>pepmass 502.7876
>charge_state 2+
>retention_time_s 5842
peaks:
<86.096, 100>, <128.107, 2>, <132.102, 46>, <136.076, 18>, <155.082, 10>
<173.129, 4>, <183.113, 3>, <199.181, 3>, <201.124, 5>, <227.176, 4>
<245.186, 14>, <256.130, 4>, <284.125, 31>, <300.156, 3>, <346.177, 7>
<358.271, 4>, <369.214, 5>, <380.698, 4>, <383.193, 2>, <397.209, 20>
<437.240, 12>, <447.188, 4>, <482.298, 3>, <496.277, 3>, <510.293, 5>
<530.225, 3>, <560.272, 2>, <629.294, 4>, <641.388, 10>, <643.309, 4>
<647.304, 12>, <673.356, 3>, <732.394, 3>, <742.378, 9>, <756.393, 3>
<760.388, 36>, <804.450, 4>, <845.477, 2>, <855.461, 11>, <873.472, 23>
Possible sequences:
1. VTYPGELLL: near certain, 99%
Mass error: +1.6 ppm
From protein: Costars family protein ABRACL (ABRACL, Q9P1F3)
Neutral mass: 1003.561 Da
Order not fixed by the main ion series: V1-T2, P4-E6
Fragment ions: 86.096 immonium L/I, 132.102 y1, 760.388 b7, 284.125 internal PGE, 873.472 b8, 397.209 internal PGEL, 136.076 immonium Y, 245.186 y2, 647.304 b6, 855.461 b8-H2O, 641.388 y6, 155.082 internal PG, 742.378 b7-H2O, 346.177 b3-H2O, 201.124 b2, 510.293 internal PGELL, 173.129 a2, 447.188 internal YPGE, 629.294 b6-H2O, 804.450 y7, 227.176 y2-H2O, 358.271 y3, 300.156 internal GEL, 732.394 a7, 183.113 b2-H2O, 845.477 a8

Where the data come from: Sample: Homo sapiens. Conditions of this sample: run type: fraction series; strain: SK-N-MC expressing HLA-A*02:01; material: cells; health: Ewing sarcoma; treatment: interferon gamma; dose: 100 IU/mL; time: 24 h; extract: HLA class I peptides (bb7.2 immunoprecipitation); fraction: 1. No protease was added before measurement. Instrument: Orbitrap Fusion; fragmentation: HCD.